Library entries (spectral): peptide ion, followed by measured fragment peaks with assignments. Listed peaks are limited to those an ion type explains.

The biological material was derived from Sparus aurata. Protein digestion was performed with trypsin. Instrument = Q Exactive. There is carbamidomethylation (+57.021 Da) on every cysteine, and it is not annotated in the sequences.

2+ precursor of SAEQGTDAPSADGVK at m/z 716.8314
101.0708	22	imm(Q)
102.0547	37	imm(E)
129.1015	39	y1-H2O
130.0858	16	y1-NH3
131.0808	56	a2
147.1117	27	y1
159.0752	70	b2
201.0858	24	AE internal
240.0961	45	EQ-H2O internal
258.1066	31	EQ internal
270.1061	12	b3-H2O
288.1176	25	b3
303.2006	31	y3
371.1525	16	DAPS internal
428.1735	14	PSADG internal
456.1696	15	b5-NH3
564.2641	15	y12-H2O²⁺
673.3470	100	y7
744.3818	46	y8
859.4041	44	y9
960.4500	24	y10
999.4625	16	y11-H2O
1017.4755	84	y11
Posterior probability: 99%

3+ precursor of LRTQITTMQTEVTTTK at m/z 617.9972
129.1019	58	y1-H2O
130.0858	28	y1-NH3
147.1123	58	y1
248.1597	25	y2
349.2066	32	y3
398.7356	34	b7-H2O²⁺
445.2329	25	y8-H2O²⁺
450.2543	58	y4
499.2969	68	b4
549.3215	44	y5
584.3852	33	a5
612.3801	53	b5
678.3658	48	y6
695.4170	19	b6-H2O
713.4274	36	b6
779.4108	100	y7
786.4807	19	a7
796.4642	53	b7-H2O
814.4747	89	b7
889.4575	27	y8-H2O
890.4460	45	y8-NH3
907.4697	52	y8
917.5223	19	a8
945.5148	35	b8
Posterior probability: 99%

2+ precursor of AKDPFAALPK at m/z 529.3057
84.0810	22	imm(K-NH3)
86.0966	36	imm(L/I)
88.0394	1	imm(D)
101.1073	2	imm(K)
120.0804	7	imm(F)
129.1018	100	y1-H2O
130.0858	6	y1-NH3
147.1121	13	y1
183.1120	4	b2-NH3
200.1383	19	b2
226.1538	5	y2-H2O
244.1644	25	y2
290.1482	1	FAA internal
297.1543	4	b3-H2O
298.1384	1	b3-NH3
315.1646	17	b3
357.2475	5	y3
360.1530	2	DPF internal
372.2239	4	y7²⁺
387.2006	14	PFAA internal
428.2849	2	y4
431.1904	4	DPFA internal
493.7853	2	y9²⁺
499.3211	2	y5
500.2846	9	PFAAL internal
646.3887	2	y6
701.3581	1	b7
743.4415	18	y7
814.4408	2	b8
858.4672	10	y8
Posterior probability: 99%